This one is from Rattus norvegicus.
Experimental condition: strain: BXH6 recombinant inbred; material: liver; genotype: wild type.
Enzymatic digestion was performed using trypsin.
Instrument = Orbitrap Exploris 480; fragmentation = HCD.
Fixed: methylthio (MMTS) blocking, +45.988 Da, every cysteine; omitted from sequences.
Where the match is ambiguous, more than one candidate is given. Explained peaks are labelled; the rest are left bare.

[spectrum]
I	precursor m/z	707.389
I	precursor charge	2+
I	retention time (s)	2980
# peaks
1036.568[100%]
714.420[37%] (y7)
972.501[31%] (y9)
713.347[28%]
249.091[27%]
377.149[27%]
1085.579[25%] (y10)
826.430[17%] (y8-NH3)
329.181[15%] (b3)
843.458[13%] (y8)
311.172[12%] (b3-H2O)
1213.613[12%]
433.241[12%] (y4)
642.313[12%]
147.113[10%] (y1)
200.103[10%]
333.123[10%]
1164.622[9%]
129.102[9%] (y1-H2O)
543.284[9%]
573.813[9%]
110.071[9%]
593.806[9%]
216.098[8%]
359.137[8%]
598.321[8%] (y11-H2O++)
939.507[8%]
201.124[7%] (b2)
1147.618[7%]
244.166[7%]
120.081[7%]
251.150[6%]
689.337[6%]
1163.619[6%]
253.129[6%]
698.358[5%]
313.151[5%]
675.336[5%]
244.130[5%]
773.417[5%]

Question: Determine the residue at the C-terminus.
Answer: K, lysine.

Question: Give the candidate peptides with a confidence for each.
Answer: LSQIEEPAISQAK - 0.99

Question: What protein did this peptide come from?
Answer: A-kinase anchor protein 5 (Akap5, P24587), residues 374 to 386.